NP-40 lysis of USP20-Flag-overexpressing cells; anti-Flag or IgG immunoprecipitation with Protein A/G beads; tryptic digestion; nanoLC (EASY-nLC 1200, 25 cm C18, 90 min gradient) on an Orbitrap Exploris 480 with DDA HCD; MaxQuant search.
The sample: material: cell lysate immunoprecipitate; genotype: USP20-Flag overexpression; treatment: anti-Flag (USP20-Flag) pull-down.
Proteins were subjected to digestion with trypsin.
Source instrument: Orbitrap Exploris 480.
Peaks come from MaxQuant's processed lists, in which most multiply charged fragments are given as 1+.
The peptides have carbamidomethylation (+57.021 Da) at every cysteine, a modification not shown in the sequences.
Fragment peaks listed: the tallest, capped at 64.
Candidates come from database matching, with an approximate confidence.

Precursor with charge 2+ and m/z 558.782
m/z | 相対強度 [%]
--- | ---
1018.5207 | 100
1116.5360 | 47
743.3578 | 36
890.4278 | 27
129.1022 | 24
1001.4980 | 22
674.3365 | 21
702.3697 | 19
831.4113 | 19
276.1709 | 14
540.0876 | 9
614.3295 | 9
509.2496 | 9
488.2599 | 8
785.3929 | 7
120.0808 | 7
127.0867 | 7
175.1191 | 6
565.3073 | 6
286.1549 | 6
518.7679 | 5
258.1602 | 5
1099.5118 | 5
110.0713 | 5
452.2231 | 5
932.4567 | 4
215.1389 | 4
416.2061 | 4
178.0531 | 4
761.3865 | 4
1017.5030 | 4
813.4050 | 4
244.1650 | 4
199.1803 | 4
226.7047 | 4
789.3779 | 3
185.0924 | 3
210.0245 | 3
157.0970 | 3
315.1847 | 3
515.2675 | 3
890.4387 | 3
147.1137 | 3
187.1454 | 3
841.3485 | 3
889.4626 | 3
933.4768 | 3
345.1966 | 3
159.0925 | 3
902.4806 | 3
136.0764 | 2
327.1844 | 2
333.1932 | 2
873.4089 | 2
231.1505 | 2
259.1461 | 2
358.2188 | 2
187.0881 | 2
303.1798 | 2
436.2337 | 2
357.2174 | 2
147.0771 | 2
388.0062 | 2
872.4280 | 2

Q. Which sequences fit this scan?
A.
#1 VWEHLYNR - 0.99

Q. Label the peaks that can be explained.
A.
- Imm-H, 110.0713
- Imm-Y, 136.0764
- Imm-W, 159.0925
- y1, 175.1191
- a2, 258.1602
- b2, 286.1549
- y6^2+, 416.2061
- y3, 452.2231
- y7^2+, 509.2496
- y4, 565.3073
- y5, 702.3697
- y6-18, 813.4050
- y6, 831.4113